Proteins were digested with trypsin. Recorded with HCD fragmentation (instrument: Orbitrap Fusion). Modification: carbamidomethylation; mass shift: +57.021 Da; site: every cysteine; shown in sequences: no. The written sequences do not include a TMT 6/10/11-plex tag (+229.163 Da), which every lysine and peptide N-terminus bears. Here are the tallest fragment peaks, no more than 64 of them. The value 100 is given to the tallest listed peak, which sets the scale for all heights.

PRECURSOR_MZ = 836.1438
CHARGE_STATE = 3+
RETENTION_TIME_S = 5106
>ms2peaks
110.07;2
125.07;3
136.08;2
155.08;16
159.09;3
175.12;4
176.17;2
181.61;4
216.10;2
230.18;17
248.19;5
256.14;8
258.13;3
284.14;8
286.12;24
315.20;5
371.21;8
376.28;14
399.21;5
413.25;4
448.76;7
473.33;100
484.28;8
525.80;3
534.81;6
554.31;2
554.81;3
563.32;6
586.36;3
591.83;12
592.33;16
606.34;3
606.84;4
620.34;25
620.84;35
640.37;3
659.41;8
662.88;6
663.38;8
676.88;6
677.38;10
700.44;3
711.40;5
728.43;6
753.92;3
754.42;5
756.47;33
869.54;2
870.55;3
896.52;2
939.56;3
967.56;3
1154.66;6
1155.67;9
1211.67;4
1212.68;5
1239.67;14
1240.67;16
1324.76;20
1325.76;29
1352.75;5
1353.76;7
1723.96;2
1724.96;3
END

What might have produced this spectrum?
RAEAAPAATGGGIPGMLPWPK
Confidence in the match: 99%

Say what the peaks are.
155.08 = internal PG, 159.09 = imm. W, 216.10 = internal TGG, 256.14 = internal PW-CO, 284.14 = internal PW, 286.12 = internal PGM, 376.28 = y1+, 399.21 = internal IPGM, 413.25 = b6++, 448.76 = b7++, 473.33 = y2+, 484.28 = b8++, 525.80 = b9-H2O++, 534.81 = b9++, 554.31 = b10-H2O++, 554.81 = b10-H2O++ M+1, 563.32 = b10++, 586.36 = b3+, 591.83 = b11++, 592.33 = b11++ M+1, 620.34 = b12++, 620.84 = b12++ M+1, 640.37 = b4-NH3+, 659.41 = y3+, 662.88 = y10++, 663.38 = y10++ M+1, 676.88 = b13++, 677.38 = b13++ M+1, 700.44 = a5+, 711.40 = b5-NH3+, 728.43 = b5+, 753.92 = b15++, 754.42 = b15++ M+1, 756.47 = y4+, 869.54 = y5+, 870.55 = y5+ M+1, 896.52 = b7+, 939.56 = a8+, 967.56 = b8+, 1154.66 = y8+, 1211.67 = a12+, 1212.68 = a12+ M+1, 1239.67 = b12+, 1240.67 = b12+ M+1, 1324.76 = y10+, 1325.76 = y10+ M+1, 1352.75 = b13+, 1353.76 = b13+ M+1

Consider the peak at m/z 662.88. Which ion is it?
m/z 662.88 is due to y10++, that is, the last 10 residues (GIPGMLPWPK), charge 2+.

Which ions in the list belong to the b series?
b3, b5, b6, b7, b8, b9, b10, b11, b12, b13 and b15.

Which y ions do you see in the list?
y1, y2, y3, y4, y5, y8 and y10.